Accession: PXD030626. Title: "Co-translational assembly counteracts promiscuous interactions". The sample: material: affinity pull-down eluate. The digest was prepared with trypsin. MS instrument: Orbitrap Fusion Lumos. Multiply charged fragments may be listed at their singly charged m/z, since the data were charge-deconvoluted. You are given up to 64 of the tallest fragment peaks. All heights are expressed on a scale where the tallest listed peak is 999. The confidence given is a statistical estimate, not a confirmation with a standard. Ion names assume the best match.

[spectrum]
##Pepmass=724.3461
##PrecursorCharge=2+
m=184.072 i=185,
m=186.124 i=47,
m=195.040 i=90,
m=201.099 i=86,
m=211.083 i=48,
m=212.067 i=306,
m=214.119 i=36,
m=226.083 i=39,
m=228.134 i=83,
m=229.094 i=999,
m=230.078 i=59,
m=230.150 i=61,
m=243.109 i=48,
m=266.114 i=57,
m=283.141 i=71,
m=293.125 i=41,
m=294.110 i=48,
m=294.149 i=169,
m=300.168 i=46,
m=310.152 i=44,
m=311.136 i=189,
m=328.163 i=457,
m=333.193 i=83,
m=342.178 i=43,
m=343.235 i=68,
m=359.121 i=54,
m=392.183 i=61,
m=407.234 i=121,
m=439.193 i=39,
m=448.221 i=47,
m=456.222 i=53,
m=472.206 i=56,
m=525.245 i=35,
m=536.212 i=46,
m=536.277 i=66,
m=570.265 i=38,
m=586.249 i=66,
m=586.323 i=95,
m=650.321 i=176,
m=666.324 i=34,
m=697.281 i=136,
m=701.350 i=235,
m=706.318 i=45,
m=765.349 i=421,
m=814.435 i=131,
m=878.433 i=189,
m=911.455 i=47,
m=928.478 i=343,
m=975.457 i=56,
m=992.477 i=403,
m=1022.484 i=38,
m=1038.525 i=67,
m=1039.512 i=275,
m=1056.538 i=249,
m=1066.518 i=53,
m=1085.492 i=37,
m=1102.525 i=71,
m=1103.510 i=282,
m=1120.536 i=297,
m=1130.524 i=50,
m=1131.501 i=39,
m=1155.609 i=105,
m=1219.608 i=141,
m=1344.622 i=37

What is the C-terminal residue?
The residue is lysine (K).

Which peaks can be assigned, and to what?
  294.149 y2 +M[Oxidation]K
  407.234 y3 +L
  536.277 y4 +E
  650.321 y5 +N
  765.349 y6 +D
  878.433 y7 +I
  992.477 y8 +N
  1120.536 y9 +Q
  1219.608 y10 +V
  229.094 b2 +NN
  328.163 b3 +V
  456.222 b4 +Q
  570.265 b5 +N
  230.150 y2-CH4SO
  343.235 y3-CH4SO
  586.323 y5-CH4SO
  701.350 y6-CH4SO
  814.435 y7-CH4SO
  928.478 y8-CH4SO
  975.457 y8-NH3
  1056.538 y9-CH4SO
  1102.525 y9-H2O
  1103.510 y9-NH3
  1155.609 y10-CH4SO
  211.083 b2-H2O
  212.067 b2-NH3
  310.152 b3-H2O
  311.136 b3-NH3
  439.193 b4-NH3
  666.324 b6-NH3
  201.099 a2
  300.168 a3
  186.124 int(NV-CO)
  214.119 int(NV)
  228.134 int(VQ)
  230.078 int(DN)
  243.109 int(QN)
  342.178 int(NVQ)
  359.121 int(DNE)
  472.206 int(IDNE)

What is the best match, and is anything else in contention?
1) NNVQNIDNELM[Oxidation]K, 99%

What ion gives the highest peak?
That peak, m/z 229.094, is b2: the first 2 residues (NN), charge 1+.

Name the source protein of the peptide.
Ubiquitin carboxyl-terminal hydrolase 2 (UBP2, Q01476), residues 1158 to 1169.

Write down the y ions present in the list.
y2, y3, y4, y5, y6, y7, y8, y9 and y10.

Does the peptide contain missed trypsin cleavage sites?
The peptide contains none.